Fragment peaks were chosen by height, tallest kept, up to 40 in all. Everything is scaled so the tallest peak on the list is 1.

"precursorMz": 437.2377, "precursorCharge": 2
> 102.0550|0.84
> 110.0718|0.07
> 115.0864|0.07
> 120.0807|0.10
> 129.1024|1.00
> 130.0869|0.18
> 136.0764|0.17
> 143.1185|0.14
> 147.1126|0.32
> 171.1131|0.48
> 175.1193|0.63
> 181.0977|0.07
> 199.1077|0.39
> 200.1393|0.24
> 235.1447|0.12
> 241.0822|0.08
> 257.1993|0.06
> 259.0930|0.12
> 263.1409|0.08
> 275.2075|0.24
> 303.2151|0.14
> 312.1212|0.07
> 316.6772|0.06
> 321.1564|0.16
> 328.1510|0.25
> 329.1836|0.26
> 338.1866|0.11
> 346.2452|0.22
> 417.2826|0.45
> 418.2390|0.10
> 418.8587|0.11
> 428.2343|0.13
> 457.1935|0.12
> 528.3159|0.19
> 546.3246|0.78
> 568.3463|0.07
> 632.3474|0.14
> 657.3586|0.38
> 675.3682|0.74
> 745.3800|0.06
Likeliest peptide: (fo)-GLEEAAKK [0.90]
Formula: C37H64N10O14
Mass error: +0.6 ppm
Share of listed intensity explained: 77%
Backbone bonds with an ion: 6 of 7
Organism: Saccharomyces cerevisiae
Observed mass: 872.461 Da
Order taken from the database: G1-L2
Fragment assignments: 147.1126 [y1]; 275.2075 [y2]; 346.2452 [y3]; 417.2826 [y4]; 546.3246 [y5]; 675.3682 [y6]; 338.1866 [y6 2+]; 199.1077 [b2]; 328.1510 [b3]; 457.1935 [b4]; 129.1024 [y1-H2O]; 130.0869 [y1-NH3]; 257.1993 [y2-H2O]; 528.3159 [y5-H2O]; 657.3586 [y6-H2O]; 329.1836 [y6-H2O 2+]; 181.0977 [b2-H2O]; 171.1131 [a2]; 428.2343 [precursor-H2O 2+]; 200.1393 [int(AK)]; 241.0822 [int(EE-H2O)]; 259.0930 [int(EE)]; 102.0550 [imm. E]

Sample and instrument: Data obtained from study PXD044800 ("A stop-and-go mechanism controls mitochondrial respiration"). The origin of the sample is Saccharomyces cerevisiae. Recorded for this sample: material: mitochondria. Enzyme: trypsin. Data were collected on Orbitrap Exploris 480.